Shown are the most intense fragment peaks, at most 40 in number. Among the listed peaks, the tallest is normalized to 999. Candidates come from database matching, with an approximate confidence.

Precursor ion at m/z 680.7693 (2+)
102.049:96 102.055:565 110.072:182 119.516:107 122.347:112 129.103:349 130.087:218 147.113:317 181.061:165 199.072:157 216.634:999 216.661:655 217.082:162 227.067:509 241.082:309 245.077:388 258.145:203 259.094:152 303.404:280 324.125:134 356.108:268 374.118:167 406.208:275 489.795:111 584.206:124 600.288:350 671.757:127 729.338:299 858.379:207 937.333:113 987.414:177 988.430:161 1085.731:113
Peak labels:
m/z 102.055: a1
m/z 110.072: immonium H
m/z 129.103: y1-18
m/z 130.087: y1-17
m/z 147.113: y1
m/z 217.082: a2
m/z 227.067: b2-18
m/z 245.077: b2
m/z 258.145: y2-17
m/z 356.108: b3-18
m/z 374.118: b3
m/z 406.208: y3
m/z 600.288: y5
m/z 671.757: precursor-18^2
m/z 729.338: y6
m/z 858.379: y7
m/z 937.333: b8-18
m/z 987.414: y8
Proposed peptide: EDEEEEGHMQK, 99%
Monoisotopic mass: 1359.5249 Da
Mass error: -0.6 ppm
Intensity explained: 57%
Backbone bonds with an ion: 7 of 10
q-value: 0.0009
Observed mass: 1359.524 Da

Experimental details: The protease here was trypsin. Fragmentation by HCD.